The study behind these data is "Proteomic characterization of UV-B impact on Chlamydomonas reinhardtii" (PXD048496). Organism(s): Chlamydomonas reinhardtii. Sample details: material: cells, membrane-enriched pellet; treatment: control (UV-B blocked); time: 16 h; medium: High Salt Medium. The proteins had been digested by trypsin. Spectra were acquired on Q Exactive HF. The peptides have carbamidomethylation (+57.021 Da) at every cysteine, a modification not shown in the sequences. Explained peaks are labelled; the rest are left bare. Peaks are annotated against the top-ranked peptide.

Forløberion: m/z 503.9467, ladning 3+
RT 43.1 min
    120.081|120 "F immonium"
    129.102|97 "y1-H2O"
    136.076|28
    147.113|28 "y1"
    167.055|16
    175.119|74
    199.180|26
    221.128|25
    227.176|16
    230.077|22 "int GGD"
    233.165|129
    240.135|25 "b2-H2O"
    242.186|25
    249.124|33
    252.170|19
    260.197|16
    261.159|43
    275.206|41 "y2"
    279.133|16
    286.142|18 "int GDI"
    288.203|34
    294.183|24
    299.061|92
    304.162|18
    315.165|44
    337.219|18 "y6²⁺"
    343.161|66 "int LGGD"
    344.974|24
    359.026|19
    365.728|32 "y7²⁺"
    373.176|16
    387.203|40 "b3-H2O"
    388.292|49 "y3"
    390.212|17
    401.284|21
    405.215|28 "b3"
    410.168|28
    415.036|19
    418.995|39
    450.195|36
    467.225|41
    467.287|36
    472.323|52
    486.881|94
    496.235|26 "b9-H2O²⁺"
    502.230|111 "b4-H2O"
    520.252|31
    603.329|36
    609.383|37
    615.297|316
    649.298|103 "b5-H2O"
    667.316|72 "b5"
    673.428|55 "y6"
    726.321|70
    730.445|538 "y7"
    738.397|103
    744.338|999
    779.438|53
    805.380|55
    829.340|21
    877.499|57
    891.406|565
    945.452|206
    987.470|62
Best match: EKFDFLGGDIIKK (firm, 99%)
PTMs: none | Calculated mass: 1508.8239 Da | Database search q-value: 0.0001 | Organism: Chlamydomonas reinhardtii | Residues whose order the peaks leave open: E1-F3, D4-F5, G8-I10